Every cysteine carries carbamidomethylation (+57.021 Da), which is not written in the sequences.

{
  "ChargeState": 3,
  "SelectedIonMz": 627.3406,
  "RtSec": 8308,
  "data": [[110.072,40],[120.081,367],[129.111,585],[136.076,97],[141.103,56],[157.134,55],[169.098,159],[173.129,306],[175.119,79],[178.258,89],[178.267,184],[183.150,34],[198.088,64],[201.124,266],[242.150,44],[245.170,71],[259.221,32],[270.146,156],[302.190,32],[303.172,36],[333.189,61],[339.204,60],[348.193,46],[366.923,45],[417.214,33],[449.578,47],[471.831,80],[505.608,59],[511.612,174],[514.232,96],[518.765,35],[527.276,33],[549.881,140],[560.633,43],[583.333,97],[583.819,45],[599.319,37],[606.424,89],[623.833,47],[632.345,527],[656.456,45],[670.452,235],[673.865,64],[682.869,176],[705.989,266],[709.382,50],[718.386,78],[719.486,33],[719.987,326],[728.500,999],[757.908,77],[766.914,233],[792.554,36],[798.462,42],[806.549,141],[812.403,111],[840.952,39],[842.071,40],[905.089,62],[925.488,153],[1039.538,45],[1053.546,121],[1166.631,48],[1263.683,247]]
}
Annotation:
632.345,y11²⁺
120.081,immonium F
173.129,a2
201.124,b2
1263.683,y11
766.914,y14²⁺
682.869,y12²⁺
511.612,y14³⁺
169.098,internal PA
270.146,internal PAT
925.488,y8
1053.546,y9
812.403,y7
583.333,y5
175.119,y1
718.386,y13²⁺
757.908,y14-H2O²⁺
673.865,y12-H2O²⁺
333.189,y3
339.204,internal PLQ
141.103,internal PA-CO
709.382,y13-H2O²⁺
1166.631,y10
623.833,y11-NH3²⁺
348.193,b3
583.819,y10²⁺
242.150,internal LQ
560.633,y15³⁺
110.072,immonium H
599.319,b6-H2O
518.765,y9-NH3²⁺
417.214,internal FPAT
527.276,y9²⁺
Peptide: SLFPATPLQLNDHLSAR [confident]
Modifications: none | Calculated mass: 1878.9952 Da | Explained intensity: 50% | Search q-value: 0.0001 | Source protein: L-threonine dehydratase (ilvA, Q2K9D2) | Position in protein: 3-19 | Protein's organism: Rhizobium etli | Precursor neutral mass: 1879.000 Da | Order not fixed by the main ion series: S1-L2, N11-D12, H13-L14, S15-A16

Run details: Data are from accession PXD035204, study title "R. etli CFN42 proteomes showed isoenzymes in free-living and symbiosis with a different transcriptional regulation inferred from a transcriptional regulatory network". The sample comes from Rhizobium etli CFN 42. Cells lysed in urea/CHAPS, reduced, alkylated with IAA, ethanol-precipitated, lysines chemically acetylated, trypsin-digested, SDC removed; nano-LC-MS/MS on Orbitrap, MaxQuant label-free identification. Sample conditions: strain: CFN42; material: free-living cells; setting: free-living culture; time: 6 h growth; medium: minimal medium with ammonium chloride and succinate. Digestion: trypsin. The instrument in this experiment was LTQ; ions were fragmented by HCD.